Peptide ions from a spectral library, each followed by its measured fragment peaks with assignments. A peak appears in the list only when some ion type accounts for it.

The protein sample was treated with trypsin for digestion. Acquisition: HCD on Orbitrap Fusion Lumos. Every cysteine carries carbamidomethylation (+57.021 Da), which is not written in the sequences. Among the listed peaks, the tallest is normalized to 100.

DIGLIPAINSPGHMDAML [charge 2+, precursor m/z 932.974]
m=141.1025 i=5 "int(PA-CO)"
m=143.1183 i=6 "int(IG-CO)"
m=169.0975 i=10 "int(PA)"
m=171.1132 i=5 "int(IG)"
m=201.1237 i=23 "a2"
m=229.1187 i=25 "b2"
m=282.1817 i=5 "int(IPA)"
m=284.1976 i=5 "int(IGL)"
m=286.1402 i=100 "b3"
m=292.1415 i=3 "int(PGH)"
m=371.2297 i=24 "a4"
m=399.2247 i=43 "b4"
m=423.1812 i=4 "int(PGHM)"
m=538.2086 i=8 "int(PGHMD)"
m=609.2457 i=8 "int(PGHMDA)"
m=717.3066 i=6 "y6"
m=871.3817 i=25 "y8"
m=958.4135 i=8 "y9"
m=1072.4580 i=6 "y10"
m=1185.5394 i=3 "y11"
m=1335.6177 i=4 "y13-H2O"
m=1336.6125 i=6 "y13-NH3"
m=1353.6302 i=32 "y13"
Confidence: very high